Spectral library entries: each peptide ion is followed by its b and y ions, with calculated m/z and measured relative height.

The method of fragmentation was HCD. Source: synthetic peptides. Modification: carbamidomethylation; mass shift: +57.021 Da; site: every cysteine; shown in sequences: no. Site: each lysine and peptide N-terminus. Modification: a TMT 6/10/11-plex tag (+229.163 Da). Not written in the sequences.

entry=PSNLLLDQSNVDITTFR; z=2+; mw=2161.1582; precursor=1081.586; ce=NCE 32
       m/z  Abundance        Ion
   175.119         20         y1
   322.187          6         y2
   414.255         17         b2
   423.235          8         y3
   524.283         14         y4
   528.298         28         b3
   637.367        100         y5
   641.382         46         b4
   752.394         10         y6
   754.466         58         b5
   851.462          6         y7
   867.550         39         b6
   965.505          7         y8
   982.577         75         b7
  1052.537         10         y9
  1110.636          9         b8
  1180.596         57        y10
  1197.668          5         b9
  1295.623         19        y11
  1311.711          7        b10
  1408.707         13        y12
  1521.791         10        y13
  1525.806         18        b12
  1634.875          3        y14

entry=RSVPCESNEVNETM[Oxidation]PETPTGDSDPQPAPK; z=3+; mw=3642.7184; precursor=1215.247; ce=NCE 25
       m/z  Abundance        Ion
   433.768          5      y6 2+
   473.328         28         y2
   572.372         13         b3
   641.418         28         y4
   719.872         18     y12 2+
   770.396          8     y13 2+
   866.530        100         y6
   883.444         36     y15 2+
   939.930         26     b14 2+
   956.962          4     y16 2+
  1007.485          4     y17 2+
  1052.978         11     b16 2+
  1068.589         21         y8
  1103.501         19     b17 2+
  1129.028          4     y19 2+
  1183.616         14         y9
  1288.576         26     b21 2+
  1389.605         65     b23 2+
  1438.738         16        y12
  1586.218          5     y27 2+
  1630.769          5        b12
  1765.881          6        y15
  1878.852          5        b14

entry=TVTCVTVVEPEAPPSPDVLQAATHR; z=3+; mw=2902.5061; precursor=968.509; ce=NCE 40
       m/z  Abundance        Ion
   175.119         53         y1
   331.218         31         b1
   413.226          8         y3
   430.286         40         b2
   484.263         11         y4
   531.334         42         b3
   554.299         10     y10 2+
   555.300         20         y5
   646.341          3     y12 2+
   683.358         23         y6
   691.365         92         b4
   694.868         16     y13 2+
   790.433         63         b5
   796.442         26         y7
   891.481        100         b6
   895.511         51         y8
   990.549         46         b7
  1010.538         11         y9
  1089.618         24         b8
  1107.591         36        y10
  1194.623         20        y11
  1218.660         17         b9
  1291.675         43        y12
  1388.728         40        y13
  1459.765          5        y14
  1685.861          8        y16

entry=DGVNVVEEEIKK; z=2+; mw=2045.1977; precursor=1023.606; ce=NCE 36
       m/z  Abundance        Ion
   345.197         29         b1
   376.276         63         y1
   402.219         17         b2
   501.287         64         b3
   615.330         60         b4
   714.398         86         b5
   733.534         33         y2
   813.467         28         b6
   835.972         33     b11 2+
   846.618         33         y3
   851.511        100     y11 2+
   942.509         26         b7
  1071.552         31         b8
  1104.703         29         y5
  1233.745         67         y6
  1332.814         23         y7

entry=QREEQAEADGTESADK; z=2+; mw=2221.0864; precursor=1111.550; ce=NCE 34
       m/z  Abundance        Ion
   358.229          3         b1
   376.276         89         y1
   491.303         12         y2
   514.330          6         b2
   562.340          7         y3
   643.372          5         b3
   643.812          6      b9 2+
   649.372         17         y4
   772.415         13         b4
   778.414          5         y5
   787.368          1     b12 2+
   830.884          1     b13 2+
   879.462          2         y6
   900.474          4         b5
   923.916         13     b15 2+
   932.940          6     y15 2+
   936.484         78         y7
   971.511          4         b6
  1051.510          5         y8
  1100.553         19         b7
  1122.548         12         y9
  1171.590          5         b8
  1251.590          3        y10
  1286.617        100         b9
  1322.627          4        y11
  1343.639          2        b10
  1450.686          3        y12
  1573.729          7        b12
  1579.729          2        y13
  1660.761          1        b13
  1708.771          2        y14
  1731.798          2        b14
  1846.825         29        b15
  1864.872          6        y15

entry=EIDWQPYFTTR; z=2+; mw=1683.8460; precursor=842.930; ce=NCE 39
       m/z  Abundance        Ion
   175.119         31         y1
   276.167         11         y2
   359.213         57         b1
   377.214          8         y3
   472.297         17         b2
   524.283          6         y4
   587.324        100         b3
   687.346          3         y5
   773.403         24         b4
   784.399         30         y6
   901.462         45         b5
   912.457          7         y7
  1098.537         57         y8
  1161.578          5         b7
  1213.564         10         y9
  1326.648         10        y10

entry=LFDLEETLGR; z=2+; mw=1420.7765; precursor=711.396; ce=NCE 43
       m/z  Abundance        Ion
   175.119         51         y1
   232.140         15         y2
   343.254         49         b1
   345.224         14         y3
   446.272         41         y4
   490.323         15         b2
   575.315         31         y5
   605.350        100         b3
   704.357          7         y6
   718.434         34         b4
   817.441         71         y7
   847.476         42         b5
   932.468         11         y8
   976.519         25         b6
  1077.567          8         b7
  1079.537         24         y9

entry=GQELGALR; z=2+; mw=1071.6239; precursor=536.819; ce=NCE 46
       m/z  Abundance        Ion
   175.119        100         y1
   287.192         18         b1
   288.203          7         y2
   359.240          4         y3
   415.250         33         b2
   416.262         17         y4
   529.346         28         y5
   544.293         96         b3
   657.377         28         b4
   658.388         13         y6
   714.398         80         b5
   785.435         21         b6
   786.447         10         y7